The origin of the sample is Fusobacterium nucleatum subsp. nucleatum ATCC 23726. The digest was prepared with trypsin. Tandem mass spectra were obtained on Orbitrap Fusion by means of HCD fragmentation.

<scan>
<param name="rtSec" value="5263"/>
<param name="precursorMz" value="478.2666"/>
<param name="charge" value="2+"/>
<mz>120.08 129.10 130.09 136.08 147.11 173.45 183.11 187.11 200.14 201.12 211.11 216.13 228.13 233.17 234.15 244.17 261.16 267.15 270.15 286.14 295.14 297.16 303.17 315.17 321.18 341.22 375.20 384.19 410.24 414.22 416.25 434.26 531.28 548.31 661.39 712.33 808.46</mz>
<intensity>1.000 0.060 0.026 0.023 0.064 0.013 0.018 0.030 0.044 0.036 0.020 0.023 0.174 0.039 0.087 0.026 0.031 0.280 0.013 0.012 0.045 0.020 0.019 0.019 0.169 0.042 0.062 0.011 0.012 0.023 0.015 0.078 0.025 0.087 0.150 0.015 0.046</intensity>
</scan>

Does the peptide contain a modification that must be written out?
The answer is no.

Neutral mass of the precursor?
With 1.00728 as the proton mass, (m/z − 1.00728) × 2 = 954.519 Da.

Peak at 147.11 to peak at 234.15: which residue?
The gap equals 87.04 and corresponds to serine (S), which has a residue mass of 87.03.

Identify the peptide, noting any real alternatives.
FFLNLSSK, high, 99%

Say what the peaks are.
- Imm-F, 120.08
- y1-H2O+, 129.10
- y1-NH3+, 130.09
- y1+, 147.11
- int LS-H2O, 183.11
- int LN-CO, 200.14
- int LS, 201.12
- y2-H2O+, 216.13
- int LN, 228.13
- int FL-CO, 233.17
- y2+, 234.15
- int FL, 261.16
- a2+, 267.15
- b2+, 295.14
- int NLS-H2O, 297.16
- y3-H2O+, 303.17
- int NLS, 315.17
- y3+, 321.18
- int LNL, 341.22
- int FLN, 375.20
- y4-H2O+, 416.25
- y4+, 434.26
- y5-NH3+, 531.28
- y5+, 548.31
- y6+, 661.39
- y7+, 808.46

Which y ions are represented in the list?
y1, y2, y3, y4, y5, y6 and y7.

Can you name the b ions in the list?
b2.

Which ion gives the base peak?
m/z 120.08 corresponds to Imm-F, i.e. the immonium ion of phenylalanine.

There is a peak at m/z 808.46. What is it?
m/z 808.46 represents y7+, namely the last 7 residues (FLNLSSK), charge 1+.